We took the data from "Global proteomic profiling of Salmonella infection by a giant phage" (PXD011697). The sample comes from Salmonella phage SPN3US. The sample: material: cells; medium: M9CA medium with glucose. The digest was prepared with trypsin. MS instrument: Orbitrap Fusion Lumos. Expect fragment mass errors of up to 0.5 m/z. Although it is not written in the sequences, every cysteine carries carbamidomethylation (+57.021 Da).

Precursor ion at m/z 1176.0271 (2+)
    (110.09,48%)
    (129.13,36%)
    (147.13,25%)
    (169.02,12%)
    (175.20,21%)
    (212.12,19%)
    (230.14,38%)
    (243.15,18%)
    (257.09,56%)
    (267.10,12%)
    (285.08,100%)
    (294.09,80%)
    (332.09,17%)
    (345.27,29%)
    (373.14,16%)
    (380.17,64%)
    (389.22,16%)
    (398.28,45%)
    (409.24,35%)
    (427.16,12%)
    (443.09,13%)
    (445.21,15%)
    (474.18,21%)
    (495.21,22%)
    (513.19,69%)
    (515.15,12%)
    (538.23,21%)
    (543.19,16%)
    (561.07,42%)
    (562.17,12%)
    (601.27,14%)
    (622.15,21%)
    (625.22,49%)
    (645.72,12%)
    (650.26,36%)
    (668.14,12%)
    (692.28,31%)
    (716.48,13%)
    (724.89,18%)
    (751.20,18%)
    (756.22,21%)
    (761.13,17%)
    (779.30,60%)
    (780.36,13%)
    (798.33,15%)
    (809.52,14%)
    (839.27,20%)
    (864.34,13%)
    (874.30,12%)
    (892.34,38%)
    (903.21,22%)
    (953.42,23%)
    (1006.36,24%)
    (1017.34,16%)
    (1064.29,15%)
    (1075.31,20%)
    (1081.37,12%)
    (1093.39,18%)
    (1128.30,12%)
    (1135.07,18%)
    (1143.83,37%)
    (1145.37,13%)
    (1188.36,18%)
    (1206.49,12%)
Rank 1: HFIDHEINSIQNFMSEDM[Oxidation]K (confidence 99%)
Calculated mass: 2350.0358 Da | Explained intensity: 59% | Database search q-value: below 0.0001 | Order not shown by the fragments: H1-F2
Labelled peaks: 129.13 (y1-18), 147.13 (y1), 257.09 (a2), 267.10 (b2-18), 285.08 (b2), 294.09 (y2), 380.17 (b3-18), 398.28 (b3), 409.24 (y3), 495.21 (b4-18), 513.19 (b4), 538.23 (y4), 625.22 (y5), 650.26 (b5), 724.89 (b12^2), 751.20 (a6), 756.22 (y6), 779.30 (b6), 780.36 (b6 M+1), 798.33 (b13^2), 864.34 (a7), 874.30 (b7-18), 892.34 (b7), 903.21 (y7), 1006.36 (b8), 1017.34 (y8), 1093.39 (b9), 1145.37 (y9), 1206.49 (b10)